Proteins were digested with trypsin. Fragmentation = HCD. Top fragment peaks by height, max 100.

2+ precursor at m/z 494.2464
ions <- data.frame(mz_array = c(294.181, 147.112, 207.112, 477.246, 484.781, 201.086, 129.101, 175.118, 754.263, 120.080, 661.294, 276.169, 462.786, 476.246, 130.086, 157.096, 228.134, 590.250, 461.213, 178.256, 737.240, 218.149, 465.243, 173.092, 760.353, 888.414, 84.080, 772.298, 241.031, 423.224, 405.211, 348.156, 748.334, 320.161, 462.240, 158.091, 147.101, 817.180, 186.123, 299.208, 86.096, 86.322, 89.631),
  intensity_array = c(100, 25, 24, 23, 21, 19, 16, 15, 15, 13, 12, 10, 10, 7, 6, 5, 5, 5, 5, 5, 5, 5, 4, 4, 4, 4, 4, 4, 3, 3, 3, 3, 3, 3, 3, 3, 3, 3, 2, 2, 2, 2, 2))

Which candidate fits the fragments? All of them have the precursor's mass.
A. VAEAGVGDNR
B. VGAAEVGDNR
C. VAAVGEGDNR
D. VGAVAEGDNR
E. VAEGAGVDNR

It's D: VGAVAEGDNR. Count of matched b and y ions: 3 for A, 6 for B, 4 for C, 8 for D and 2 for E.

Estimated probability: 99%
Identified fragments: 129.101 is a2, 157.096 is b2, 158.091 is y1-NH3, 175.118 is y1, 228.134 is b3, 461.213 is y4, 590.250 is y5, 661.294 is y6, 760.353 is y7, 888.414 is y9